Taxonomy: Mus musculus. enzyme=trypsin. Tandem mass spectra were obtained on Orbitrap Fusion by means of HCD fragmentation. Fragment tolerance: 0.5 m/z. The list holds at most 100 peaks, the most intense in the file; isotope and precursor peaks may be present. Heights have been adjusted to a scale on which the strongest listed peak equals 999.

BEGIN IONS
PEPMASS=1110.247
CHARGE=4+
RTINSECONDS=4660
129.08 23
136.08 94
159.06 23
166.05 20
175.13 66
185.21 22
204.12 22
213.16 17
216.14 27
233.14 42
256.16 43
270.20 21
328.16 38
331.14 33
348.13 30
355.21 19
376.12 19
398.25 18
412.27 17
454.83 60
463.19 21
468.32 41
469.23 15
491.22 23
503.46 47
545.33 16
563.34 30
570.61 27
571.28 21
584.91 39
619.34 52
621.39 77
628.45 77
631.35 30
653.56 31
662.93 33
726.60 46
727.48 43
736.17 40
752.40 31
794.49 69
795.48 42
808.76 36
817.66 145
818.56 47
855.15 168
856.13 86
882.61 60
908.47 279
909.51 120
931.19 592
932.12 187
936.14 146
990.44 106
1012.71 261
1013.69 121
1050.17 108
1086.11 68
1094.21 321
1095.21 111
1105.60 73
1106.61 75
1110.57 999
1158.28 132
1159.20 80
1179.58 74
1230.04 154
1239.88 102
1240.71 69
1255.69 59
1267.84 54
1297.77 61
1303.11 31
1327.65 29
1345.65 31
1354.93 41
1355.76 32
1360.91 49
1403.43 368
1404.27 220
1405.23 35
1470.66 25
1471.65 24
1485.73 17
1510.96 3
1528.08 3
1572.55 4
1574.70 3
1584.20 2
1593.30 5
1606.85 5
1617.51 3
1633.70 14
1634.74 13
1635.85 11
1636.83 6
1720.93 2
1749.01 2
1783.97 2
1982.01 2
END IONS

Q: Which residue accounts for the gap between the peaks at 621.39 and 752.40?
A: The gap comes to 131.01. The residue that fits is methionine (M), residue mass 131.04.

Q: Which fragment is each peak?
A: 175.13: y1+; 621.39: y5+; 752.40: y6+; 882.61: y16++; 931.19: y17++; 1012.71: y18++; 1094.21: y19++; 1158.28: y20++; 1239.88: y21++; 1354.93: y23++; 1403.43: y24++; 936.14: y24+++; 990.44: y25+++; 256.16: b2+; 468.32: b4+; 631.35: b5+; 794.49: b6+; 908.47: b7+; 454.83: b7++; 503.46: b8++; 584.91: b9++; 1255.69: b10+; 628.45: b10++; 1470.66: b12+; 1633.70: b13+; 817.66: b13++; 1345.65: y23-H2O++; 619.34: b10-H2O++; 129.08: a1+; 136.08: Imm-Y; 469.23: b4+ isotope; 795.48: b6+ isotope; 909.51: b7+ isotope; 1471.65: b12+ isotope; 1634.74: b13+ isotope

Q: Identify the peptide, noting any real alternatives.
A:
- RVPDYYNPYSSQYPDDYQYYPPGVRPDSICSMPAYDR: 98%